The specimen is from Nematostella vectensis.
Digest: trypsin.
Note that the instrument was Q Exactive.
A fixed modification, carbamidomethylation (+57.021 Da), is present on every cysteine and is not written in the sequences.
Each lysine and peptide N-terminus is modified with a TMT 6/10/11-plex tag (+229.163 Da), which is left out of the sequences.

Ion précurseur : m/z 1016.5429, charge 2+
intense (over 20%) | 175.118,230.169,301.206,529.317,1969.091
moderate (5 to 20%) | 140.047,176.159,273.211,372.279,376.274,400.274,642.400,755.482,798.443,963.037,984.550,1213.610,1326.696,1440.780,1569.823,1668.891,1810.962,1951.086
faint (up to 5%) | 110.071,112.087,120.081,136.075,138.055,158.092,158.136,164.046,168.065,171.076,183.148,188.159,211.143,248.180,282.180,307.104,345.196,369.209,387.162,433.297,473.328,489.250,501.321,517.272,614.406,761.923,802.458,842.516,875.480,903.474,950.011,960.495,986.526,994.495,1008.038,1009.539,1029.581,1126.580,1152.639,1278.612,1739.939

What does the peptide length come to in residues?
Peptide length = 17 residues.

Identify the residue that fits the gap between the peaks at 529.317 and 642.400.
The gap is 113.083, which matches leucine or isoleucine (L/I), residue mass 113.084.

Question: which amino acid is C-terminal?
R, that is, arginine.

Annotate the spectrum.
175.118  y1 +R
517.272  y4 +LND
798.443  y7 +PLA
986.526  y9 +ST
301.206  b1 +A
400.274  b2 +V
529.317  b3 +E
642.400  b4 +I
755.482  b5 +L
842.516  b6 +S
158.092  y1-17
387.162  y3-17
1126.580  y11-64
1213.610  y12-64
1326.696  y13-64
273.211  a1
372.279  a2
501.321  a3
614.406  a4
984.550  parent-64^2
1008.038  parent-17^2
282.180  int(PLA)
112.087  immonium R-17
230.169  tag ion

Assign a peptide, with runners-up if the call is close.
AVEILSGM(+15.99)STPLALNDR
Estimated probability: 0.90
Next best: none close